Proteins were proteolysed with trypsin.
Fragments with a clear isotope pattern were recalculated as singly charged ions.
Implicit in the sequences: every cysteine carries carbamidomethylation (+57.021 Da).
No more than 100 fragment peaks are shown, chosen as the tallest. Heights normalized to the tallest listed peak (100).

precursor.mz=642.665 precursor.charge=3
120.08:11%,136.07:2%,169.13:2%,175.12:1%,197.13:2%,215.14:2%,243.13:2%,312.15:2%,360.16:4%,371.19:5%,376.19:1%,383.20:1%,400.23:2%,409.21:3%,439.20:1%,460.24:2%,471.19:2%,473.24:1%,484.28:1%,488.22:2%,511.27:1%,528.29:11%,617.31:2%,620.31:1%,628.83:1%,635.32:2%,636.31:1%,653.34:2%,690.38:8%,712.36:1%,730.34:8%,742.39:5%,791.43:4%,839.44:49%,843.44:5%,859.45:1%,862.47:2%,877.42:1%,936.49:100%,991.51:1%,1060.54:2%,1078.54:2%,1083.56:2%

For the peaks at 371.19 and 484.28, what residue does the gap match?
The gap comes to 113.09. The residue that fits is leucine or isoleucine (L/I), residue mass 113.08.

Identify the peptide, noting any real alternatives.
IEQLMDLFPPVDQPQR (confident, 99%)

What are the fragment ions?
175.12 y1 | 400.23 y3 | 528.29 y4 | 742.39 y6 | 839.44 y7 | 936.49 y8 | 1083.56 y9 | 243.13 b2 | 371.19 b3 | 484.28 b4 | 730.34 b6 | 383.20 y3-NH3 | 511.27 y4-NH3 | 460.24 y8-NH3(2+) | 215.14 a2 | 169.13 int. PV-CO | 197.13 int. PV | 312.15 int. PVD | 360.16 int. LMD | 376.19 int. DLF | 409.21 int. PPVD | 473.24 int. LMDL | 488.22 int. QLMD | 120.08 imm F

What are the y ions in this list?
y1, y3, y4, y6, y7, y8 and y9.